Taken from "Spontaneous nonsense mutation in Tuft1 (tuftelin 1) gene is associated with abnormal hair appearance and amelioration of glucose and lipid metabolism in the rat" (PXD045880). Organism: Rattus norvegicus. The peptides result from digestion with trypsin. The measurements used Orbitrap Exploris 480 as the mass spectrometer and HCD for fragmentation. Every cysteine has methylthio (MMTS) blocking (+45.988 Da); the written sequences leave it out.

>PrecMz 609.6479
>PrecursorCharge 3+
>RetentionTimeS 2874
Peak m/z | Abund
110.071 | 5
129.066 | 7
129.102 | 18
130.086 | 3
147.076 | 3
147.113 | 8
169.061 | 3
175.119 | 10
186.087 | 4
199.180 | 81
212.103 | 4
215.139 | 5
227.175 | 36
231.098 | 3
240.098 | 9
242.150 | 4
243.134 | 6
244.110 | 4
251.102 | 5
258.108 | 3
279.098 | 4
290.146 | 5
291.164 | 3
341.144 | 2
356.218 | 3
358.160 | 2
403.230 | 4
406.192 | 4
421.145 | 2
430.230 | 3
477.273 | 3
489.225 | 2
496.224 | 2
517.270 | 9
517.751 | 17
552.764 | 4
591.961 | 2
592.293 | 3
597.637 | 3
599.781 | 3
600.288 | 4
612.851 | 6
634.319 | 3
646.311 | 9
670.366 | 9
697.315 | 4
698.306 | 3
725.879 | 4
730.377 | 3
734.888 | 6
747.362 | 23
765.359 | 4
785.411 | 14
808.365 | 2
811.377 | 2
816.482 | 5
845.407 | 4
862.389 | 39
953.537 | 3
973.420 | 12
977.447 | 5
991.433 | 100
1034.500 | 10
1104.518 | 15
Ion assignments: 147.11 [y1+ +K], 816.48 [y7+], 953.54 [y8+ +H], 477.27 [y8++], 612.85 [y11++ +SAL], 670.37 [y12++ +D], 734.89 [y13++ +E], 785.41 [y14++ +T], 258.11 [b2+ +EQ], 129.10 [y1-H2O+], 130.09 [y1-NH3+], 725.88 [y13-H2O++], 240.10 [b2-H2O+], 341.14 [b3-H2O+], 110.07 [imm H]
Ranked matches:
- EQTEDSALHGIEELKK [90%]
Formula: C77H127N21O30
Calculated mass: 1825.9058 Da
Backbone bonds with an ion: 7 of 15
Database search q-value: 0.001
Protein's organism: Rattus norvegicus